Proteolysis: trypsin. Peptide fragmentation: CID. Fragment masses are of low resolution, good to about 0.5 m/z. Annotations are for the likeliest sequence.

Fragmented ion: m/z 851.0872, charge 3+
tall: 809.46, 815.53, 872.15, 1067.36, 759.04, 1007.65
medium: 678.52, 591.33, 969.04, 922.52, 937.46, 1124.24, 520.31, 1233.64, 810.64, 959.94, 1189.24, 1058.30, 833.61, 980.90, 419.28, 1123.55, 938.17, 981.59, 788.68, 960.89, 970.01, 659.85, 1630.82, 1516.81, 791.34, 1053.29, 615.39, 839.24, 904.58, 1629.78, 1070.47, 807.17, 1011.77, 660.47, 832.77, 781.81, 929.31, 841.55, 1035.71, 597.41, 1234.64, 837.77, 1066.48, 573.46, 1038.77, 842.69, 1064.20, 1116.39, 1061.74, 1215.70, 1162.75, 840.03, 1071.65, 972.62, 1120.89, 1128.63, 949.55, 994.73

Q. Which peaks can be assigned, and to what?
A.
y3 419.28
y4 520.31
y5 591.33
b6-H2O 597.41
b6 615.39
y12²⁺ 659.85
y6 678.52
b15²⁺ 759.04
y7 809.46
y7+i 810.64
b16²⁺ 815.53
b17²⁺ 872.15
y8-H2O 904.58
y8 922.52
b18²⁺ 937.46
y18²⁺ 969.04
b19²⁺ 980.90
b20-H2O²⁺ 1007.65
y9 1035.71
b21²⁺ 1067.36
b11 1070.47
b11+i 1071.65
b22-H2O²⁺ 1123.55
b23²⁺ 1189.24
b12 1233.64
b12+i 1234.64
b15 1516.81
b16 1629.78
b16+i 1630.82

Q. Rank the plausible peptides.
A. {"LLTTGEPGDGEYPDALIMSATMLR": "secure"}

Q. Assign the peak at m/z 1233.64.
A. The peak at m/z 1233.64 comes from b12, that is, the first 12 residues (LLTTGEPGDGEY), charge 1+.

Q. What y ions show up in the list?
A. y3, y4, y5, y6, y7, y8, y9, y12 and y18.

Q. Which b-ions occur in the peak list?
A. b6, b11, b12, b15, b16, b17, b18, b19, b21 and b23.

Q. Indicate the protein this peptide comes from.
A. Multiple sugar transport system substrate-binding protein (SAMN02745229_00753, A0A1M5UV39, Butyrivibrio fibrisolvens), residues 108 to 131.